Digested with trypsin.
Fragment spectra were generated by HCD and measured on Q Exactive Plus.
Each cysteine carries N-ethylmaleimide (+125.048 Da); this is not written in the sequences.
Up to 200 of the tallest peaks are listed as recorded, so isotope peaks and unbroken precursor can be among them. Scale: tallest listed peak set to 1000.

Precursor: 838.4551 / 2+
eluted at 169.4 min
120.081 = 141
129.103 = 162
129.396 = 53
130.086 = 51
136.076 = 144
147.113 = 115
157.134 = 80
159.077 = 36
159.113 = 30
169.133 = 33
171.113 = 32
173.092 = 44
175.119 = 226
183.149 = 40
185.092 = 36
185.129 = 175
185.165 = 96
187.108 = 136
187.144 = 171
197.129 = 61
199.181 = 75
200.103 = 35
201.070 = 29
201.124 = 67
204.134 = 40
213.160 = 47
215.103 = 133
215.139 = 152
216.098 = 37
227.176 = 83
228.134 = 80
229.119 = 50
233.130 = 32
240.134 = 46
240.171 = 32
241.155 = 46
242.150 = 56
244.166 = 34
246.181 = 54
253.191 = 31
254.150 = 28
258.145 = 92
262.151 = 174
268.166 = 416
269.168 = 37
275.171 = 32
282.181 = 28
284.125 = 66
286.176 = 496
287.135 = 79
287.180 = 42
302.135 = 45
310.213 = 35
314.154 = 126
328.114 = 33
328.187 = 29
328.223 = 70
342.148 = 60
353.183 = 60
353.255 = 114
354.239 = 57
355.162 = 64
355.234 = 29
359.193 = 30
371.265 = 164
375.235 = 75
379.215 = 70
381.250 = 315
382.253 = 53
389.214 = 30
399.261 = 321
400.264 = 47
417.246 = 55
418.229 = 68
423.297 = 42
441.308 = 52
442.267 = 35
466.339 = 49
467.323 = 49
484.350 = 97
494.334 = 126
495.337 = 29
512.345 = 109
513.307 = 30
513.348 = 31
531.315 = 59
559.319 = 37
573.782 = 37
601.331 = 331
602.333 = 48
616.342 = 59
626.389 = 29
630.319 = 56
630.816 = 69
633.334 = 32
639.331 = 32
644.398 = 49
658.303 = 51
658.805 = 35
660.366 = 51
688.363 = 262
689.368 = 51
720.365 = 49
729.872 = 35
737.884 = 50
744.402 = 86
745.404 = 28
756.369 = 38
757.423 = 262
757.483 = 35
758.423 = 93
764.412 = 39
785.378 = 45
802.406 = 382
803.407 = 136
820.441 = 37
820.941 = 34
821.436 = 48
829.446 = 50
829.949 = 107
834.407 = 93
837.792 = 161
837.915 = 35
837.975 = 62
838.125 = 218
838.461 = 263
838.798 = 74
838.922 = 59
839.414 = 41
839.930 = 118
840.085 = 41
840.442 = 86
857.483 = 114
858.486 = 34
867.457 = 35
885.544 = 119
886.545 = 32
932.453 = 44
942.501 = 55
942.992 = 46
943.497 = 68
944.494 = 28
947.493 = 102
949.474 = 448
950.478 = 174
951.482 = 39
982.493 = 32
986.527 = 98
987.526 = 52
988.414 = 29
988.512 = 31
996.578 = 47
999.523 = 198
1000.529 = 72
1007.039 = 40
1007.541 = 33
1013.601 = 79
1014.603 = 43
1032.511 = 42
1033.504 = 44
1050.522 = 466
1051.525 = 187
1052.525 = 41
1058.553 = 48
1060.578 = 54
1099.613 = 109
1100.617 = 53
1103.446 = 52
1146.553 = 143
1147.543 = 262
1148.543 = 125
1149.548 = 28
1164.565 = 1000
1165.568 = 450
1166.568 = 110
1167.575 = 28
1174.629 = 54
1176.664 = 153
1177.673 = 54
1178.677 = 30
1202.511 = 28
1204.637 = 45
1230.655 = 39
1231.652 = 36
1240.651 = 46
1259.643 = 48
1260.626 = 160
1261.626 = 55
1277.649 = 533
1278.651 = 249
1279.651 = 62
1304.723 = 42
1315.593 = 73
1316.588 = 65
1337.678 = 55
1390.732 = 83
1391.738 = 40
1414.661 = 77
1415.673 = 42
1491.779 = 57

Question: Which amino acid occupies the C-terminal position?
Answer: Residue: arginine (R).

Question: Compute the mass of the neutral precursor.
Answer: M = (m/z − 1.00728) × 2 = 1674.896 Da.

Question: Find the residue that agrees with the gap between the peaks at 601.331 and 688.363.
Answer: Spacing 87.032 -> serine (S), residue mass 87.032.

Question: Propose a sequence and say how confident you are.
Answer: LATLLNTFNSPEISR
Posterior probability: 99%

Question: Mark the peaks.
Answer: F immonium at 120.081; a2+ at 157.134; internal AT at 173.092; y1+ at 175.119; internal SP at 185.092; b2+ at 185.129; internal TL-CO at 187.144; internal TL-H2O at 197.129; internal LL-CO at 199.181; internal IS at 201.124; internal TL at 215.139; internal NT at 216.098; internal LL at 227.176; internal LN at 228.134; y2+ at 262.151; b3-H2O+ at 268.166; b3-H2O+ isotope at 269.168; b3+ at 286.176; b3+ isotope at 287.180; internal TLL-H2O at 310.213; internal TLL at 328.223; a4+ at 371.265; y3+ at 375.235; b4-H2O+ at 381.250; b4-H2O+ isotope at 382.253; b4+ at 399.261; b4+ isotope at 400.264; internal TLLN at 442.267; a5+ at 484.350; b5-H2O+ at 494.334; b5-H2O+ isotope at 495.337; b5+ at 512.345; b5+ isotope at 513.348; y10-H2O++ at 573.782; y5+ at 601.331; y5+ isotope at 602.333; b6+ at 626.389; y11-H2O++ at 630.319; y11-NH3++ at 630.816; y11++ at 639.331; y6+ at 688.363; y6+ isotope at 689.368; y13-NH3++ at 737.884; y7-NH3+ at 785.378; y7+ at 802.406; y7+ isotope at 803.407; precursor-H2O++ at 829.446; precursor-NH3++ at 829.949; b8-NH3+ at 857.483; b8-NH3+ isotope at 858.486; y8-NH3+ at 932.453; y8+ at 949.474; y8+ isotope at 950.478; y8+ 2nd isotope at 951.482; y9-H2O+ at 1032.511; y9-NH3+ at 1033.504; y9+ at 1050.522; y9+ isotope at 1051.525; y9+ 2nd isotope at 1052.525; b10-NH3+ at 1058.553; y10-H2O+ at 1146.553; y10-NH3+ at 1147.543; y10-NH3+ isotope at 1148.543; y10-NH3+ 2nd isotope at 1149.548; y10+ at 1164.565; y10+ isotope at 1165.568; y10+ 2nd isotope at 1166.568; y10+ 3rd isotope at 1167.575; y11-H2O+ at 1259.643; y11-NH3+ at 1260.626; y11-NH3+ isotope at 1261.626; y11+ at 1277.649; y11+ isotope at 1278.651; y11+ 2nd isotope at 1279.651; y12+ at 1390.732; y12+ isotope at 1391.738; y13+ at 1491.779

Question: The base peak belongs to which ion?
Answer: Peak m/z 1164.565 -> y10+: the last 10 residues (NTFNSPEISR), charge 1+.

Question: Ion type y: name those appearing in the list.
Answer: y1, y2, y3, y5, y6, y7, y8, y9, y10, y11, y12 and y13.

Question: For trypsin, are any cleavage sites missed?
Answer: There are none.